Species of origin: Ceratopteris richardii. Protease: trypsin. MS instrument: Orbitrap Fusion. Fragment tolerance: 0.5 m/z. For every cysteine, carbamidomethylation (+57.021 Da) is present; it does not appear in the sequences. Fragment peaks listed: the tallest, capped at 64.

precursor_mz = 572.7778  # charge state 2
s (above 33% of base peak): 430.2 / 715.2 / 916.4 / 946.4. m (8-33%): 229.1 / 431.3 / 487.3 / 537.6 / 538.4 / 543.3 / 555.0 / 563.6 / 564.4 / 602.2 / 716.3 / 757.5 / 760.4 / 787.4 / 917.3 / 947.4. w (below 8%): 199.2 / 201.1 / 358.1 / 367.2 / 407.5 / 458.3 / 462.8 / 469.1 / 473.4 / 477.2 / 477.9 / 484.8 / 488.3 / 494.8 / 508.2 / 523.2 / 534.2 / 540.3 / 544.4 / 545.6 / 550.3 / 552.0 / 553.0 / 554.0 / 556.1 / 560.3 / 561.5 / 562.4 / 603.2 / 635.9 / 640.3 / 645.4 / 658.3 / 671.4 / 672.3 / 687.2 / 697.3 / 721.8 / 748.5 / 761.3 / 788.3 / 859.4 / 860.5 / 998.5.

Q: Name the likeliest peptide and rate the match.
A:
#1 VEEDEIPTGR (almost certain, 99%)

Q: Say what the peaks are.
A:
430.2: y4
543.3: y5 +I
787.4: y7 +DE
916.4: y8 +E
523.2: y9 2+ +E
229.1: b2 +VE
358.1: b3 +E
602.2: b5 +DE
715.2: b6 +I
697.3: b6-H2O
201.1: a2
563.6: prec-H2O 2+
431.3: y4 iso1
544.4: y5 iso1
603.2: b5 iso1
716.3: b6 iso1
788.3: y7 iso1
917.3: y8 iso1

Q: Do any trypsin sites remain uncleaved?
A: Count: 0.

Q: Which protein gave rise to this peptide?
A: Uncharacterized protein (KP509_16G006300, A0A8T2SYF5), residues 395 to 404.

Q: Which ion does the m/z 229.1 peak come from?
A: Ion: b2. m/z: 229.1. Corresponds to the first 2 residues (VE), charge 1+.

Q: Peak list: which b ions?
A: b2, b3, b5 and b6.